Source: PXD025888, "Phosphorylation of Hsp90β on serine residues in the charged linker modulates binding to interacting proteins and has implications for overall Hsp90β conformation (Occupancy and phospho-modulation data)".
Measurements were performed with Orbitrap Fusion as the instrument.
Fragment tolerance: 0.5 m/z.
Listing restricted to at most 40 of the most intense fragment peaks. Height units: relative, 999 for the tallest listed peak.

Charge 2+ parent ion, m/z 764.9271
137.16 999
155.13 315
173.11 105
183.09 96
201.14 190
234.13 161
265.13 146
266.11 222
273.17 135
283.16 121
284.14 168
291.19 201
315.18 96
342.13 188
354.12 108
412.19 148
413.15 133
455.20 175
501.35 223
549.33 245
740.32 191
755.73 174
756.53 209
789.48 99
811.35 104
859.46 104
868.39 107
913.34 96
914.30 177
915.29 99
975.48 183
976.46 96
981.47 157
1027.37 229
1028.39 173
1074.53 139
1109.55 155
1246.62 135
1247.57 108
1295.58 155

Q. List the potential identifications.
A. K[+8.0142]PWQLQGEVTAQK[+8.0142] (99%)

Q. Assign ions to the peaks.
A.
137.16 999 y1-H2O
155.13 315 y1
173.11 105 none
183.09 96 none
201.14 190 none
234.13 161 b2
265.13 146 y2-H2O
266.11 222 y2-NH3
273.17 135 none
283.16 121 y2
284.14 168 none
291.19 201 none
315.18 96 none
342.13 188 y6++
354.12 108 y3
412.19 148 none
413.15 133 none
455.20 175 y4
501.35 223 none
549.33 245 none
740.32 191 y7
755.73 174 prec-H2O++
756.53 209 none
789.48 99 b6
811.35 104 none
859.46 104 none
868.39 107 y8
913.34 96 none
914.30 177 none
915.29 99 none
975.48 183 b8
976.46 96 b8 iso1
981.47 157 y9
1027.37 229 none
1028.39 173 none
1074.53 139 b9
1109.55 155 y10
1246.62 135 b11
1247.57 108 b11 iso1
1295.58 155 y11

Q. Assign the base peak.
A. m/z 137.16 is due to y1-H2O, that is, the last residue (K), charge 1+ after loss of water.